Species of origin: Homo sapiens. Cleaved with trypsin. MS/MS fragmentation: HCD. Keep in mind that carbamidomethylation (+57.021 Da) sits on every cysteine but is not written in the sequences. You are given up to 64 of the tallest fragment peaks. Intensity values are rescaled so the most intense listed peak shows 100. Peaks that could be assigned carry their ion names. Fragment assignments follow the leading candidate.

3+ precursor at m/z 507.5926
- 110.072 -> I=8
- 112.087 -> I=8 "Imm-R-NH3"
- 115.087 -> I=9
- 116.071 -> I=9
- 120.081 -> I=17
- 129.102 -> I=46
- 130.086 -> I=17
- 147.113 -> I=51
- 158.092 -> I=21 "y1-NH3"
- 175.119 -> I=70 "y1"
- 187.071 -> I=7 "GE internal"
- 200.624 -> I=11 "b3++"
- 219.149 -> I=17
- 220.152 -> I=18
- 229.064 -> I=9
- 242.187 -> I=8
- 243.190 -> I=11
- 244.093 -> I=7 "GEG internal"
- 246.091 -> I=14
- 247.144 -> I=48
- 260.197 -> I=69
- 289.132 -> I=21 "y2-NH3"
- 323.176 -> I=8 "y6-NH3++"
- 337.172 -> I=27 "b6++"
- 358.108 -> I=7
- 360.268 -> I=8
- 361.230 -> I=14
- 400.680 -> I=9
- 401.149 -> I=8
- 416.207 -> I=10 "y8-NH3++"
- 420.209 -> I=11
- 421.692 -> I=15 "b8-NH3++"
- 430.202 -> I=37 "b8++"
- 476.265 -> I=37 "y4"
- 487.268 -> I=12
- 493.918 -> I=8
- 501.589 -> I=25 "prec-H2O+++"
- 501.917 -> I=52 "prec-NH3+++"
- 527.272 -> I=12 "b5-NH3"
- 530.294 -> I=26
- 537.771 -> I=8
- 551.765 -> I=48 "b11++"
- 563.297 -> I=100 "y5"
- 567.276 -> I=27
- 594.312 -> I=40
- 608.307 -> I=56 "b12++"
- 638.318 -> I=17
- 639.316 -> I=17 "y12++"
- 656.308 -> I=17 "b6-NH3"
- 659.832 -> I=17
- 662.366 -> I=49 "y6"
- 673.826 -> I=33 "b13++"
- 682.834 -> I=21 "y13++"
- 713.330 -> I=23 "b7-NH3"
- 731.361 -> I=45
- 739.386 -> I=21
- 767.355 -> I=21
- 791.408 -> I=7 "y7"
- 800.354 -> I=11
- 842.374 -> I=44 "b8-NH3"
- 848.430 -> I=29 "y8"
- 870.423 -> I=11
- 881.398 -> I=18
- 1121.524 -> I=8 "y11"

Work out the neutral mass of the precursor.
1519.756 Da; that is (m/z − 1.00728) times 3.

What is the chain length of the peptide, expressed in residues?
Residue count: 14.

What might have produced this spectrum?
RSRSGEGEVSGLMR, 99%

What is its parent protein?
Transcription intermediary factor 1-beta (TRIM28, Q13263), residues 470 to 483.

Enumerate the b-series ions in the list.
b3, b6, b8, b11, b12 and b13.

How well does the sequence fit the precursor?
We calculate m/z 507.5915, so the error is +2.3 ppm.